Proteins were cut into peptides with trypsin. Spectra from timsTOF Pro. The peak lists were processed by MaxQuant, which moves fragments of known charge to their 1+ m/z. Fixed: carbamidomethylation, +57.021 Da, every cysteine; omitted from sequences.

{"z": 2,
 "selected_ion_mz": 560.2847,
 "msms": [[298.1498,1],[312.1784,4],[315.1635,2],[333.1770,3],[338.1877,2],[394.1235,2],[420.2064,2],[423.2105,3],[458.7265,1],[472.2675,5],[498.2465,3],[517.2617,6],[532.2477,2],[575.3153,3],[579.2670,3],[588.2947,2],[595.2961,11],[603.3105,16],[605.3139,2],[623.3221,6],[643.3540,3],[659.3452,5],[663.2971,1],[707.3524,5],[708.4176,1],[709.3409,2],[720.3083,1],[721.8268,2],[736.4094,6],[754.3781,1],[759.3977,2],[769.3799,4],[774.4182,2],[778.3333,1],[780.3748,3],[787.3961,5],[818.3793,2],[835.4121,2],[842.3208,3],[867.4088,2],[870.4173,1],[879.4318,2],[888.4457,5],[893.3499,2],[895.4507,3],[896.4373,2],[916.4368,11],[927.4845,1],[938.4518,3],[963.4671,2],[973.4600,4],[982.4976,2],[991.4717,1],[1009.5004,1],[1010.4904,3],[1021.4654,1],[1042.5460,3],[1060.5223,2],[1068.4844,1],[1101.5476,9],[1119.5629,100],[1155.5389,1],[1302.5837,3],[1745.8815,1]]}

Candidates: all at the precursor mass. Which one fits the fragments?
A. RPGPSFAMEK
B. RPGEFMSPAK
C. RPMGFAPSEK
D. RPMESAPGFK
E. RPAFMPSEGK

Answer: E
Matched b and y ion counts: 2 for A, 2 for B, 2 for C, 3 for D and 10 for E.

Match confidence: 0.99
Peaks accounted for:
* 333.18 = y3
* 420.21 = y4
* 517.26 = y5
* 963.47 = y9
* 472.27 = b4
* 603.31 = b5
* 787.40 = b7
* 916.44 = b8
* 458.73 = b8^2+
* 973.46 = b9
* 315.16 = y3-H2O
* 778.33 = y7-NH3
* 769.38 = b7-H2O
* 575.32 = a5
* 759.40 = a7
* 888.45 = a8
* 1119.56 = p